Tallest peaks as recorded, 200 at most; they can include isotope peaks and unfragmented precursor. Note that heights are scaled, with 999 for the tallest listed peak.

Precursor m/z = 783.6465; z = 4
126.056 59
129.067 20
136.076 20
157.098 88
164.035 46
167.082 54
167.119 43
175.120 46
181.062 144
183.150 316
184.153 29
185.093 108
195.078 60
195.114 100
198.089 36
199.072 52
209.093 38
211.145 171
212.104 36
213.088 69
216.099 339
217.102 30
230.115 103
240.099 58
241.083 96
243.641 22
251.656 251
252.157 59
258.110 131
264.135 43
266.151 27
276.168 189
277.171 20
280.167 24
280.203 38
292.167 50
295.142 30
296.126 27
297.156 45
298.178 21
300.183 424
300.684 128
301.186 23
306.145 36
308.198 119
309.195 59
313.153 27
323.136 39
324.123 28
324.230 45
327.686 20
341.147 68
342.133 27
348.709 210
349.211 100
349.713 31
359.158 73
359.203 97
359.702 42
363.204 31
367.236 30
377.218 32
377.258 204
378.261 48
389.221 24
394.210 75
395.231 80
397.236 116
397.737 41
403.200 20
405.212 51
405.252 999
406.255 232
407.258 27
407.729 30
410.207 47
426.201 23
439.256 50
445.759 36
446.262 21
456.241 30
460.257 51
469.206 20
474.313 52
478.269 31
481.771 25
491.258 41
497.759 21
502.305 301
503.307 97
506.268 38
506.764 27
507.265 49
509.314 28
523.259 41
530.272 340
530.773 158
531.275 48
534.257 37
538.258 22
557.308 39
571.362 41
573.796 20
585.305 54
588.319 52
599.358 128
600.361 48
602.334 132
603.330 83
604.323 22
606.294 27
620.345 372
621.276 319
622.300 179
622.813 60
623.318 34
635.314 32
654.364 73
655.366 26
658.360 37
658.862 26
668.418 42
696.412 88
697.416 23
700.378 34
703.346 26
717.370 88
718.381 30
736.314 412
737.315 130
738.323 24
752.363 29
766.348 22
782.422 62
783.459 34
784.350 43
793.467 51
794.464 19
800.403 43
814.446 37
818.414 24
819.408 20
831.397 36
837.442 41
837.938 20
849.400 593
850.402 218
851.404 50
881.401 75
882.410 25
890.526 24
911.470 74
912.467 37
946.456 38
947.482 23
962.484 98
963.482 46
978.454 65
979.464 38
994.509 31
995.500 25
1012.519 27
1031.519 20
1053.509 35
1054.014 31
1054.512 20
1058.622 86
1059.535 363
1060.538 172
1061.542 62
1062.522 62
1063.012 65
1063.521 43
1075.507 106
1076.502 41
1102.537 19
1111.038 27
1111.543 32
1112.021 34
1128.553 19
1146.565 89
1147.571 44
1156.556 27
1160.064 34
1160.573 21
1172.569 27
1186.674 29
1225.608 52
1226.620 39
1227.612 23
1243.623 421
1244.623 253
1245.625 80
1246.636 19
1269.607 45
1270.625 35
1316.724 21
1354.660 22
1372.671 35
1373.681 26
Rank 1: SQPPPLPPPPPPAQETQEPSPILDSEETR
Estimated confidence: 0.99
Elemental formula: C138H215N35O48 | Calculated monoisotopic mass: 3130.5459 Da | Share of listed intensity explained: 54% | Cleavages seen: 19 of 28 | Source protein: Drebrin (DBN1, Q16643) | Protein positions: 362-390 | Stretches of unproven order: S1-Q2, P11-Q17, D24-S25
Peak labels:
405.252  int. PPPL
849.400  y7
1243.623  y11
736.314  y6
620.345  b6
1059.535  y9
530.272  y9^2
216.099  b2
502.305  int. PPPLP
1244.623  y11+i
406.255  int. PPPL+i
850.402  y7+i
276.168  y2
1060.538  y9+i
530.773  y9^2+i
602.334  b6-H2O
737.315  y6+i
599.358  int. PPPLPP
308.198  int. PPL
962.484  y8
503.307  int. PPPLP+i
1146.565  y10
395.231  int. PSPI
1245.625  y11+2i
394.210  int. PPAQ
359.158  int. QET
341.147  int. QET-H2O
1061.542  y9+2i
1062.522  y19^2
199.072  b2-NH3
588.319  int. PPPPAQ
1225.608  y11-H2O
405.212  y3
460.257  int. PPPPA
851.404  y7+2i
439.256  int. PILD
292.167  int. PPP
507.265  b5
531.275  y9^2+2i
600.361  int. PPPLPP+i
410.207  b4
175.120  y1
963.482  y8+i
297.156  int. PAQ
324.230  int. PIL
1147.571  y10+i
1226.620  y11-H2O+i
557.308  int. PPPPPA
534.257  y4
814.446  b8
198.089  b2-H2O
831.397  y7-H2O
1053.509  y19-H2O^2
1372.671  y12
700.378  b7-NH3
1111.543  y20^2+i
363.204  int. PPPA
1054.014  y19-H2O^2+i
295.142  b3-H2O
217.102  b2+i
313.153  b3
296.126  b3-NH3
266.151  int. PPA
407.258  int. PPPL+2i
1111.038  y20^2
1373.681  y12+i
389.221  int. PPPP
280.167  int. SPI-H2O
738.323  y6+2i
426.201  int. PAQE
1354.660  y12-H2O
298.178  int. SPI
573.796  y10^2
1054.512  y19-H2O^2+2i
277.171  y2+i
1102.537  y20-NH3^2
1246.636  y11+3i
1128.553  y10-H2O

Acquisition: Sample source (organism): Homo sapiens. Fragmentation = HCD.